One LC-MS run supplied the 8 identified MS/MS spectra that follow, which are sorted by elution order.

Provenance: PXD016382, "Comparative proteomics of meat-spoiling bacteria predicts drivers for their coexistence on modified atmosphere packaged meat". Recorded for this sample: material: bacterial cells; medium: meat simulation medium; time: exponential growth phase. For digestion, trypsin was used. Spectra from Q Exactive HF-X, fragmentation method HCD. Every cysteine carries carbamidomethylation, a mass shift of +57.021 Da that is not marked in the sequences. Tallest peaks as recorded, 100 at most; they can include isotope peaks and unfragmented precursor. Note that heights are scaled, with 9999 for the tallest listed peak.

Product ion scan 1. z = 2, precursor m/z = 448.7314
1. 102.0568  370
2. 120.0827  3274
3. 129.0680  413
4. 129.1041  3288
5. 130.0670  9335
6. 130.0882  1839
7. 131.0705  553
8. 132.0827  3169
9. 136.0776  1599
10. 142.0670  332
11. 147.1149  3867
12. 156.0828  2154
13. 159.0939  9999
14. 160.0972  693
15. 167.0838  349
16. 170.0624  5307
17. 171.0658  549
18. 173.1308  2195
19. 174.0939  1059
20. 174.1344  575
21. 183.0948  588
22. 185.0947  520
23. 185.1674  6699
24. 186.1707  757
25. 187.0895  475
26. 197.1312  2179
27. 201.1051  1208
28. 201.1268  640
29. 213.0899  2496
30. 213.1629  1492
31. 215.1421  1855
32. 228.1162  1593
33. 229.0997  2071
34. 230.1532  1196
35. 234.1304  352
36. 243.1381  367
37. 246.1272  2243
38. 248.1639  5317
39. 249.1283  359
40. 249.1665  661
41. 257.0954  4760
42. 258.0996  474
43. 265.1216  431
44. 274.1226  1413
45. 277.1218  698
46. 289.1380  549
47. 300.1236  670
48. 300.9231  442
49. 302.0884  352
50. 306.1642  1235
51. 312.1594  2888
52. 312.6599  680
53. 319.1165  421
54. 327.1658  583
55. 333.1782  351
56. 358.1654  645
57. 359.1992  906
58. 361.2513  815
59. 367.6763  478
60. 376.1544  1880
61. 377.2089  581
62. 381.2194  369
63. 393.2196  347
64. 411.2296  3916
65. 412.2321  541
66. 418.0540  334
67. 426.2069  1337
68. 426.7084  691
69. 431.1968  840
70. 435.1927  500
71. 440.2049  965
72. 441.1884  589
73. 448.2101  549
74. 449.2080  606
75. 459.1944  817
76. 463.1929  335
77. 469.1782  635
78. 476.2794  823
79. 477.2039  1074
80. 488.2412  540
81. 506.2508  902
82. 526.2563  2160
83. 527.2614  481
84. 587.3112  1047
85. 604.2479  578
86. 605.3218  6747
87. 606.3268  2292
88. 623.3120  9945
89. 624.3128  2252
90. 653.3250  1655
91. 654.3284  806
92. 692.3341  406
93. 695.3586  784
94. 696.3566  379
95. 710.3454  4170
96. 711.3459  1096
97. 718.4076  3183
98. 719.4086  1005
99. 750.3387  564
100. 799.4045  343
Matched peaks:
147.1149: y1 +K
248.1639: y2 +T
377.2089: y3 +E
506.2508: y4 +E
653.3250: y5 +F
327.1658: y5(2+)
243.1381: b2 +EI
129.1041: y1-H2O
130.0882: y1-NH3
230.1532: y2-H2O
359.1992: y3-H2O
488.2412: y4-H2O
102.0568: a1
215.1421: a2
120.0827: imm. F
249.1665: y2+i
654.3284: y5+i
Leading candidate: EIFEETK with an M+1 precursor
Conf.: 98%
Lower-ranked matches: none

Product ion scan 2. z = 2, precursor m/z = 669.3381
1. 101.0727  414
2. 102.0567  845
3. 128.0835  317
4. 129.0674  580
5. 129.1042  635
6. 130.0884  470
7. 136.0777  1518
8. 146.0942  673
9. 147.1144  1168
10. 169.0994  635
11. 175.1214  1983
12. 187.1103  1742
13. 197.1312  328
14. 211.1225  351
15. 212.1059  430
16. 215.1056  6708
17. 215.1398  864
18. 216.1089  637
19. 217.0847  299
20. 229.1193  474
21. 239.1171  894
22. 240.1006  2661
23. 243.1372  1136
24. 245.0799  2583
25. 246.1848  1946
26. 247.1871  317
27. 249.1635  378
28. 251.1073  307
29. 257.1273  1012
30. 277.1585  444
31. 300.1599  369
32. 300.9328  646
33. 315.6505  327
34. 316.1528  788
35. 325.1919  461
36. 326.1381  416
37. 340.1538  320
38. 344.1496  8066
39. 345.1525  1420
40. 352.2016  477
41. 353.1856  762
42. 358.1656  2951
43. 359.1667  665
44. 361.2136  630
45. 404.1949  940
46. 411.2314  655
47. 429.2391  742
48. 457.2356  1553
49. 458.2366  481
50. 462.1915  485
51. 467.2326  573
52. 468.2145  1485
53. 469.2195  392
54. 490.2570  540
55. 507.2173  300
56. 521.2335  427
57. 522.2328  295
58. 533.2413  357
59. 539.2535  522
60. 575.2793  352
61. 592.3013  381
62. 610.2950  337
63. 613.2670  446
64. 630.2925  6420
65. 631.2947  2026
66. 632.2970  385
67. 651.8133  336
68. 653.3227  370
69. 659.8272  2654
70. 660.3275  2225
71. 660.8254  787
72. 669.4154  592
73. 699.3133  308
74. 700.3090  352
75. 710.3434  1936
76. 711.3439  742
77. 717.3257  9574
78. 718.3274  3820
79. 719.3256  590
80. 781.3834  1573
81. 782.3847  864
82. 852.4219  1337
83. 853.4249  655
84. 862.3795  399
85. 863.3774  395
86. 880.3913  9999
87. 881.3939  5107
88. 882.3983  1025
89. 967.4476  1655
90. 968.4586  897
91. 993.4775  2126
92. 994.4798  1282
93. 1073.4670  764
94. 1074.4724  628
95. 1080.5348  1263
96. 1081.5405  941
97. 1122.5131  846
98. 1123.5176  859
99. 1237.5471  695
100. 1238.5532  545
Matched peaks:
147.1144: y1 +K
246.1848: y2 +V
361.2136: y3 +D
490.2570: y4 +E
653.3227: y5 +Y
710.3434: y6 +G
781.3834: y7 +A
852.4219: y8 +A
967.4476: y9 +D
1080.5348: y10 +L
257.1273: b2 +QQ
129.1042: y1-H2O
130.0884: y1-NH3
239.1171: b2-H2O
240.1006: b2-NH3
352.2016: b3-H2O
353.1856: b3-NH3
467.2326: b4-H2O
468.2145: b4-NH3
539.2535: b5-NH3
610.2950: b6-NH3
1073.4670: b10-H2O
101.0727: a1
659.8272: precursor-H2O(2+)
300.1599: int. LDA
326.1381: int. EDV-H2O
344.1496: int. EDV
507.2173: int. YEDV
102.0567: imm. E
136.0777: imm. Y
247.1871: y2+i
345.1525: int. EDV+i
469.2195: b4-NH3+i
660.3275: precursor-H2O(2+)+i
660.8254: precursor-H2O(2+)+2i
711.3439: y6+i
782.3847: y7+i
853.4249: y8+i
968.4586: y9+i
1074.4724: b10-H2O+i
1081.5405: y10+i
Leading candidate: QQLDAAGYEDVK with an M+1 precursor
Conf.: 99%
Lower-ranked matches: none

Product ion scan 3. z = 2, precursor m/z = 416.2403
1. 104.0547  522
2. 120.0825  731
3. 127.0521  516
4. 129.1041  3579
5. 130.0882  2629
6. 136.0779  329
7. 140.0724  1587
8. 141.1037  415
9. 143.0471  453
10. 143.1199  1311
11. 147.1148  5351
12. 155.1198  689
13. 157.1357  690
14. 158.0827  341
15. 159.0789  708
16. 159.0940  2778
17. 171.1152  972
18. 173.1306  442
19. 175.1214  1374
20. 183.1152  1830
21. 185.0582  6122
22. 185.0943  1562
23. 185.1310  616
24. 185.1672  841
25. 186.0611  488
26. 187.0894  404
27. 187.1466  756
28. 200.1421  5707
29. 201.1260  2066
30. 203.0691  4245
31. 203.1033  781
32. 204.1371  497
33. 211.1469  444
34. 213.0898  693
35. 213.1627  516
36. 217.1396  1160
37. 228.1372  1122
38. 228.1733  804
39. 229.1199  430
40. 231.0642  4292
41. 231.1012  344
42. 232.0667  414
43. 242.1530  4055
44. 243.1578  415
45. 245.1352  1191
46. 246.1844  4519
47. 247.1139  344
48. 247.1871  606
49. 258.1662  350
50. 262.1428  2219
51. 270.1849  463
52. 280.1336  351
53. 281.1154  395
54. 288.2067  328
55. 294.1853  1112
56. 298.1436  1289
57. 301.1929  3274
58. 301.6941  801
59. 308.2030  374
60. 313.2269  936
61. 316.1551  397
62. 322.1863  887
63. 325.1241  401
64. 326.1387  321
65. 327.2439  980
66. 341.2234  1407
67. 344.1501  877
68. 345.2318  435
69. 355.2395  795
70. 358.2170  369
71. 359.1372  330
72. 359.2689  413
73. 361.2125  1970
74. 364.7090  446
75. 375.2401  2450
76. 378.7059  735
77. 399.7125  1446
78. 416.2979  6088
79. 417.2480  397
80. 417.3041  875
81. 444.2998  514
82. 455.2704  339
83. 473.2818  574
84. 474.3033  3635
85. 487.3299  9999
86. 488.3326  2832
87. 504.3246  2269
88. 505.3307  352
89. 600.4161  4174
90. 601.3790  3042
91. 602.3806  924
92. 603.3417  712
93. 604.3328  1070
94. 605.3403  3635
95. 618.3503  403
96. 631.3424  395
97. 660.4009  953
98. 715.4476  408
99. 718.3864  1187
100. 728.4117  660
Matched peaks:
147.1148: y1 +K
246.1844: y2 +V
359.2689: y3 +I
487.3299: y5 +AG
600.4161: y6 +I
715.4476: y7 +D
231.0642: b2 +DD
344.1501: b3 +I
129.1041: y1-H2O
130.0882: y1-NH3
228.1733: y2-H2O
326.1387: b3-H2O
203.0691: a2
316.1551: a3
242.1530: int. IAG
270.1849: int. GIV
341.2234: int. AGIV
355.2395: int. IAGI
232.0667: b2+i
243.1578: int. IAG+i
247.1871: y2+i
488.3326: y5+i
Leading candidate: DDIAGIVK with an M+1 precursor
Conf.: 99%
Lower-ranked matches: none

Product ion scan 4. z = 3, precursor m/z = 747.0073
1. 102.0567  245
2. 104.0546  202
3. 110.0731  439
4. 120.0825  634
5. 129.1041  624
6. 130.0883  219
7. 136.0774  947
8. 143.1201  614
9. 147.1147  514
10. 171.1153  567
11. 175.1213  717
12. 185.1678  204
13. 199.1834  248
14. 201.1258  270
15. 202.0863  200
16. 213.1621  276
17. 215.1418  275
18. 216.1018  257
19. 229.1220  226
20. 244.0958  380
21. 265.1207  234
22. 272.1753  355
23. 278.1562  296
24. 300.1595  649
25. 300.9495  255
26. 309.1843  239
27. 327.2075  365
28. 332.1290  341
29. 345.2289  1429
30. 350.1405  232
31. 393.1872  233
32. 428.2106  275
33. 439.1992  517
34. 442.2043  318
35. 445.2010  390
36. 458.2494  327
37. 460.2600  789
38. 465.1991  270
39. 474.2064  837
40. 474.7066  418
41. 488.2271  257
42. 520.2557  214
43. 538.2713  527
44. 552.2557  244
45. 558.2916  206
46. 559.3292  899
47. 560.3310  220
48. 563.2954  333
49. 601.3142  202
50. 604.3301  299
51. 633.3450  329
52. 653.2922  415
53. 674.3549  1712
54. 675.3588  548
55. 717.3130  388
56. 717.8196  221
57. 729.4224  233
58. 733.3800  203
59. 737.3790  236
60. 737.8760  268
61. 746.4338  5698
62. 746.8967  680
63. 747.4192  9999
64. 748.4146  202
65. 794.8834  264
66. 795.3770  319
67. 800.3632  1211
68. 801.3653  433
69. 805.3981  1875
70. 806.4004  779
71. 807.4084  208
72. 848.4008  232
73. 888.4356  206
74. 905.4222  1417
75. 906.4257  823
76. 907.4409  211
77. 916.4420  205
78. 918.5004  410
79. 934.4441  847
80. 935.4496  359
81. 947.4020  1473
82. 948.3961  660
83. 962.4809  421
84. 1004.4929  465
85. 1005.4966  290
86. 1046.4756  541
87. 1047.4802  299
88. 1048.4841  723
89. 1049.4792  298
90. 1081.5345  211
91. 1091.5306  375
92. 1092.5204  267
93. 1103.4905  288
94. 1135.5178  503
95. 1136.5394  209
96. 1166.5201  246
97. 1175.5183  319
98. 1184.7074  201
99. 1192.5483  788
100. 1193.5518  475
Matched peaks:
175.1213: y1 +R
345.2289: y3 +GI
460.2600: y4 +D
559.3292: y5 +V
674.3549: y6 +D
805.3981: y7 +M
934.4441: y8 +E
1048.4841: y9 +N
1135.5178: y10 +S
1192.5483: y11 +G
439.1992: b4
538.2713: b5 +V
653.2922: b6 +D
800.3632: b7 +F
947.4020: b8 +M[+15.9949]
474.2064: b8(2+)
1046.4756: b9 +V
1103.4905: b10 +G
552.2557: b10(2+)
717.3130: b13(2+) +SNE
916.4420: y8-H2O
1175.5183: y11-NH3
520.2557: b5-H2O
465.1991: b8-H2O(2+)
143.1201: int. GI-CO
171.1153: int. GI
202.0863: int. SN
216.1018: int. NE-CO
244.0958: int. NE
102.0567: imm. E
104.0546: imm. M
110.0731: imm. H
120.0825: imm. F
474.7066: b8(2+)+i
560.3310: y5+i
675.3588: y6+i
717.8196: b13(2+)+i
801.3653: b7+i
806.4004: y7+i
807.4084: y7+2i
935.4496: y8+i
1047.4802: b9+i
1049.4792: y9+i
1193.5518: y11+i
Leading candidate: SDVHVDFM[+15.9949]VGSNEMDVDGIR with an M+1 precursor
Conf.: 99%
Lower-ranked matches: none

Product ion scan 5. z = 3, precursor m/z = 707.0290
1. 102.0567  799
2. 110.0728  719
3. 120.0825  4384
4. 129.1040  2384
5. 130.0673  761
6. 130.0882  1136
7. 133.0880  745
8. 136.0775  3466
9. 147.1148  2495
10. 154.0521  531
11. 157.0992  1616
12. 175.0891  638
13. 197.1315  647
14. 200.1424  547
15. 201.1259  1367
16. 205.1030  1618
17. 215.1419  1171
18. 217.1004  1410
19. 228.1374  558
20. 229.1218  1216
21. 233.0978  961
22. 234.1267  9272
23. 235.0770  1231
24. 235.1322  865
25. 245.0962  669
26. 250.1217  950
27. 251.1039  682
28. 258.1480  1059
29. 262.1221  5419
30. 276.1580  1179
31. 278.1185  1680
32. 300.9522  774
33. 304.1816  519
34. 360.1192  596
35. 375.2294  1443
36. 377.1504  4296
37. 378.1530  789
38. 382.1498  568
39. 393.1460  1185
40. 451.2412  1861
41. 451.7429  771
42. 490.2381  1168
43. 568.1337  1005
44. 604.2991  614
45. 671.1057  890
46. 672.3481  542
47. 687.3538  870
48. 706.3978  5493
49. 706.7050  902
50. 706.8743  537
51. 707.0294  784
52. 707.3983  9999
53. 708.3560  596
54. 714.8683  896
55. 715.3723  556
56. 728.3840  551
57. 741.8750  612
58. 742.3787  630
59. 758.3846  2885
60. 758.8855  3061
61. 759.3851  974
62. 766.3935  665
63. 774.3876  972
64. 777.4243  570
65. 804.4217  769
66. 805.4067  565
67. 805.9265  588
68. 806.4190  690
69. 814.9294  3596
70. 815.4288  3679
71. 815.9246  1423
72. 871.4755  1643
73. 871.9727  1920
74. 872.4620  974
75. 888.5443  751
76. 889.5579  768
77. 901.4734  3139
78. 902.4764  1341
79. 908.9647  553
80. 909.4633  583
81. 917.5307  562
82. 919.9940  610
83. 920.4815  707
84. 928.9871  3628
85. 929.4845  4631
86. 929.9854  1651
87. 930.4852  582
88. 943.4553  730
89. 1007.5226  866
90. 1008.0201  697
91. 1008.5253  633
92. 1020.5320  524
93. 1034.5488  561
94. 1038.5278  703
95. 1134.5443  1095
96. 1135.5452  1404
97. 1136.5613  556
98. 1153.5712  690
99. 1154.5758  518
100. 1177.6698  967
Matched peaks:
147.1148: y1 +K
276.1580: y2 +E
375.2294: y3 +V
604.2991: y5 +ND
804.4217: y7 +SI
901.4734: y8 +P
451.2412: y8(2+)
1038.5278: y9 +H
1153.5712: y10 +D
714.8683: y12(2+) +FK
758.3846: y13(2+) +S
814.9294: y14(2+) +L
871.4755: y15(2+) +I
928.9871: y16(2+) +D
262.1221: b2 +NF
377.1504: b3 +D
490.2381: b4 +I
129.1040: y1-H2O
130.0882: y1-NH3
258.1480: y2-H2O
130.0673: y2-NH3(2+)
1020.5320: y9-H2O
1135.5452: y10-H2O
805.9265: y14-H2O(2+)
806.4190: y14-NH3(2+)
245.0962: b2-NH3
234.1267: a2
200.1424: int. IN-CO
201.1259: int. LS
228.1374: int. IN
229.1218: int. DI
102.0567: imm. E
110.0728: imm. H
120.0825: imm. F
235.1322: a2+i
378.1530: b3+i
451.7429: y8(2+)+i
715.3723: y12(2+)+i
758.8855: y13(2+)+i
759.3851: y13(2+)+2i
815.4288: y14(2+)+i
815.9246: y14(2+)+2i
871.9727: y15(2+)+i
902.4764: y8+i
929.4845: y16(2+)+i
929.9854: y16(2+)+2i
930.4852: y16(2+)+3i
1154.5758: y10+i
Leading candidate: NFDILSFKDHPSINDVEK with an M+1 precursor
Conf.: 99%
Lower-ranked matches: none

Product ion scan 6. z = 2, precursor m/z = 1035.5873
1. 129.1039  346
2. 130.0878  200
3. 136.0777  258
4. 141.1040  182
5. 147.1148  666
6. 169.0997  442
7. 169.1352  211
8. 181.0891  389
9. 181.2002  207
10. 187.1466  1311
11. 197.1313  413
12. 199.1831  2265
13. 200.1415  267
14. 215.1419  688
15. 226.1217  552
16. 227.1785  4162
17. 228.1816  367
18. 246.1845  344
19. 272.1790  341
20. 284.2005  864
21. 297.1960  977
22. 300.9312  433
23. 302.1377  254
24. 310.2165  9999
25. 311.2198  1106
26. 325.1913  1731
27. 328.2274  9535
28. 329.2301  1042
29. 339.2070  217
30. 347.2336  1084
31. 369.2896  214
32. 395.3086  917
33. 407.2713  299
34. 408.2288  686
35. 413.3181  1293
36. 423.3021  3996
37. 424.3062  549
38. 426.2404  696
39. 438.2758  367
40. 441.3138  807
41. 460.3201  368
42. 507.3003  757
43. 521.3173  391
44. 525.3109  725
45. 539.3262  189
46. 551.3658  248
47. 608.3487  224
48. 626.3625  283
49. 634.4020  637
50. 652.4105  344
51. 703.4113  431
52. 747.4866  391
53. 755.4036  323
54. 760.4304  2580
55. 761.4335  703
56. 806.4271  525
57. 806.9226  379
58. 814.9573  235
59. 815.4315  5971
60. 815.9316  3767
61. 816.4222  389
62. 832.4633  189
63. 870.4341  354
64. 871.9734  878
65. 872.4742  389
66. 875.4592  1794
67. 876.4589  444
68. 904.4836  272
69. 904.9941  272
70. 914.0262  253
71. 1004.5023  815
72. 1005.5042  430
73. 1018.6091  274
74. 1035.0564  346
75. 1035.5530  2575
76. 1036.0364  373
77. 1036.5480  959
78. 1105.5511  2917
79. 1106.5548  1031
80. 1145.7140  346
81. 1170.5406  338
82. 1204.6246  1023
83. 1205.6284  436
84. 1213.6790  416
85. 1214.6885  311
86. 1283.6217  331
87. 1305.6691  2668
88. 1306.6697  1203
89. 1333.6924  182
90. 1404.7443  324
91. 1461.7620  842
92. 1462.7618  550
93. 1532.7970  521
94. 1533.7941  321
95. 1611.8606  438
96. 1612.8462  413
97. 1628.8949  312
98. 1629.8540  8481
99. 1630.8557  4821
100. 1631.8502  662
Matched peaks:
147.1148: y1 +K
246.1845: y2 +V
347.2336: y3 +T
460.3201: y4 +I
703.4113: y6 +NE
760.4304: y7 +G
875.4592: y8 +N[+0.9840]
1004.5023: y9 +E
1105.5511: y10 +T
1204.6246: y11 +V
1305.6691: y12 +T
1404.7443: y13 +V
1461.7620: y14 +G
1532.7970: y15 +A
1629.8540: y16 +P
815.4315: y16(2+)
871.9734: y17(2+) +I
227.1785: b2 +II
328.2274: b3 +T
441.3138: b4 +I
129.1039: y1-H2O
130.0878: y1-NH3
806.4271: y16-H2O(2+)
310.2165: b3-H2O
423.3021: b4-H2O
747.4866: b8-H2O
199.1831: a2
413.3181: a4
141.1040: int. PA-CO
169.0997: int. PA
187.1466: int. IT-CO
197.1313: int. IT-H2O
215.1419: int. IT
226.1217: int. PAG
325.1913: int. PAGV
339.2070: int. IPAG
426.2404: int. PAGVT
525.3109: int. PAGVTV
228.1816: b2+i
311.2198: b3-H2O+i
329.2301: b3+i
424.3062: b4-H2O+i
761.4335: y7+i
806.9226: y16-H2O(2+)+i
815.9316: y16(2+)+i
872.4742: y17(2+)+i
876.4589: y8+i
1005.5042: y9+i
1106.5548: y10+i
1205.6284: y11+i
1306.6697: y12+i
1462.7618: y14+i
1533.7941: y15+i
1630.8557: y16+i
1631.8502: y16+2i
Leading candidate: IITIPAGVTVTEN[+0.9840]GNEITVK
Conf.: 99%
Lower-ranked matches: none

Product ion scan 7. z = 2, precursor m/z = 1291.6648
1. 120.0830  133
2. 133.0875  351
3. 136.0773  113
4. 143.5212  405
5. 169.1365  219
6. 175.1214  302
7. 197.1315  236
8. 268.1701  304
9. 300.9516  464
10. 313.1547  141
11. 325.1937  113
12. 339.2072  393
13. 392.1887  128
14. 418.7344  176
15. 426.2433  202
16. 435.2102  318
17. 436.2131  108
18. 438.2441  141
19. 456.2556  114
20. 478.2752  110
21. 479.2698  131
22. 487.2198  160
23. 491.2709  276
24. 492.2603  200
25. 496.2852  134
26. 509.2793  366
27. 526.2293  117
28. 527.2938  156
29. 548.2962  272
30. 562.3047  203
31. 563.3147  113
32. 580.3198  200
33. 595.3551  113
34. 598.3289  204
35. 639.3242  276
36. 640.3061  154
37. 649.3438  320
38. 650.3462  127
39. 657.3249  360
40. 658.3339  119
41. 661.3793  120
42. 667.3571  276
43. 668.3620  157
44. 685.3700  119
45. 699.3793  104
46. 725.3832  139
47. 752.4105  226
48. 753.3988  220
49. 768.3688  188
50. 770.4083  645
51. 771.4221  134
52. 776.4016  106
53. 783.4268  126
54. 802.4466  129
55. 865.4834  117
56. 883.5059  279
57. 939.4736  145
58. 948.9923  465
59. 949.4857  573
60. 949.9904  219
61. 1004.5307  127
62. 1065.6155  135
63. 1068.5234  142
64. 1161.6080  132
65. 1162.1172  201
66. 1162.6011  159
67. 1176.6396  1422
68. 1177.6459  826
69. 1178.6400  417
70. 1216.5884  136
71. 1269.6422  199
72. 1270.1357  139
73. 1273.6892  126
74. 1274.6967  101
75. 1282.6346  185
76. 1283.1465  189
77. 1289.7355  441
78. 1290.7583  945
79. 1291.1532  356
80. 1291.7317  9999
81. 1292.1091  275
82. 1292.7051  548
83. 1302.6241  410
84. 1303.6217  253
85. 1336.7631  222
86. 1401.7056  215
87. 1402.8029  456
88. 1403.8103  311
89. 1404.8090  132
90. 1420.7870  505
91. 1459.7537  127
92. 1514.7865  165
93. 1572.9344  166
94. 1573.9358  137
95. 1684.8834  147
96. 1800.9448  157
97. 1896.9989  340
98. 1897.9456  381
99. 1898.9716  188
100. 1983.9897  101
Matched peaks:
435.2102: y3 +CQK
548.2962: y4 +L
661.3793: y5 +I
776.4016: y6 +D
939.4736: y7 +Y
1068.5234: y8 +E
1302.6241: y10 +SF
1401.7056: y11 +V
1514.7865: y12 +I
1684.8834: y14 +GL
1896.9989: y16 +PN[+0.9840]
948.9923: y16(2+)
1983.9897: y17 +S
1161.6080: y21(2+)
456.2556: b5
527.2938: b6 +A
598.3289: b7 +A
685.3700: b8 +S
438.2441: b5-H2O
509.2793: b6-H2O
580.3198: b7-H2O
667.3571: b8-H2O
1282.6346: precursor-NH3(2+)
120.0830: imm. F
136.0773: imm. Y
436.2131: y3+i
668.3620: b8-H2O+i
949.4857: y16(2+)+i
949.9904: y16(2+)+2i
1162.1172: y21(2+)+i
1283.1465: precursor-NH3(2+)+i
1303.6217: y10+i
Leading candidate: ASTPVAASPN[+0.9840]GLIVSFEYDILCQK with an M+1 precursor
Conf.: 90%
Lower-ranked matches: none

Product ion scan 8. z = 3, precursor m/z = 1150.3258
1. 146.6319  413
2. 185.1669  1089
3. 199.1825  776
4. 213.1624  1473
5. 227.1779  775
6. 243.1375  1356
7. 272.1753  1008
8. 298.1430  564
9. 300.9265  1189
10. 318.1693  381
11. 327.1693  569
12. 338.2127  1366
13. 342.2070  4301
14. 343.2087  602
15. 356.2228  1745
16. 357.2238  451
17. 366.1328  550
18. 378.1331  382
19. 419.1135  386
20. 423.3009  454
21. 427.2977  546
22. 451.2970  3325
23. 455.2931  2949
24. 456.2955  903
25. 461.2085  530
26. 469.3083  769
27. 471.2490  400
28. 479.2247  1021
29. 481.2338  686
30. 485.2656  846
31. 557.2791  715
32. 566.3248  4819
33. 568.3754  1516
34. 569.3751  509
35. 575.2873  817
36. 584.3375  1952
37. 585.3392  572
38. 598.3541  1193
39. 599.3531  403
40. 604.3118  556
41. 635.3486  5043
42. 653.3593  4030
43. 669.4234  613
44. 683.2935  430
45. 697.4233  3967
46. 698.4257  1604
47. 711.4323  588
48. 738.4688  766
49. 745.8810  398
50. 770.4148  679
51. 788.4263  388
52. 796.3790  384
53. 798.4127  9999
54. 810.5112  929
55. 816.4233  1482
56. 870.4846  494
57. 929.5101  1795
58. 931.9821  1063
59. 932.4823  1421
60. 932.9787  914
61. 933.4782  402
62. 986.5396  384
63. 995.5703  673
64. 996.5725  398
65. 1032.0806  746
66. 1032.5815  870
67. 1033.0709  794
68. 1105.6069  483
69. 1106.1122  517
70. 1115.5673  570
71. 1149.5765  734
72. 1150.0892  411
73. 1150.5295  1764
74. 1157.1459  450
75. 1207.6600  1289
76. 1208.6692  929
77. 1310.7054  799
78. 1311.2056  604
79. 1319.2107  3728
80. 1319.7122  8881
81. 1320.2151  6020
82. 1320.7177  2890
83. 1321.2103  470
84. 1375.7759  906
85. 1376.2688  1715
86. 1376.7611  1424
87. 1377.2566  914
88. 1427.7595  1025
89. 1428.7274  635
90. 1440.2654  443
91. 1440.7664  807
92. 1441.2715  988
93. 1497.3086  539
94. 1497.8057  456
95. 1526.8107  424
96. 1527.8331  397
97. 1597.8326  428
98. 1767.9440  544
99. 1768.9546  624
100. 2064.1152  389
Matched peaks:
272.1753: y2 +PR
738.4688: y6
995.5703: y8 +QE
1207.6600: y10 +PD
1427.7595: y12 +GY
1526.8107: y13 +V
1597.8326: y14 +A
1767.9440: y16 +GL
1032.0806: y19(2+) +PVV
1105.6069: y20(2+) +F
1319.2107: y24(2+)
1375.7759: y25(2+) +L
1440.2654: y26(2+) +E
213.1624: b2 +VI
342.2070: b3 +E
455.2931: b4 +I
568.3754: b5 +L
697.4233: b6 +E
810.5112: b7 +L
1310.7054: y24-NH3(2+)
185.1669: a2
427.2977: a4
669.4234: a6
327.1693: int. PTQ
338.2127: int. IEI-H2O
356.2228: int. IEI
469.3083: int. IEIL
485.2656: int. EILE
575.2873: int. PTQTF
343.2087: b3+i
357.2238: int. IEI+i
456.2955: b4+i
569.3751: b5+i
698.4257: b6+i
996.5725: y8+i
1032.5815: y19(2+)+i
1106.1122: y20(2+)+i
1208.6692: y10+i
1311.2056: y24-NH3(2+)+i
1319.7122: y24(2+)+i
1320.2151: y24(2+)+2i
1320.7177: y24(2+)+3i
1376.2688: y25(2+)+i
1376.7611: y25(2+)+2i
1377.2566: y25(2+)+3i
1440.7664: y26(2+)+i
1441.2715: y26(2+)+2i
1768.9546: y16+i
Leading candidate: VIEILELPTQTFPVVGLAVGYPDQEPQLKPR with an M+2 precursor
Conf.: 90%
Lower-ranked matches: VIEILELPTQ[+0.9840]TFPVVGLAVGYPDQEPQLKPR with an M+1 precursor 5%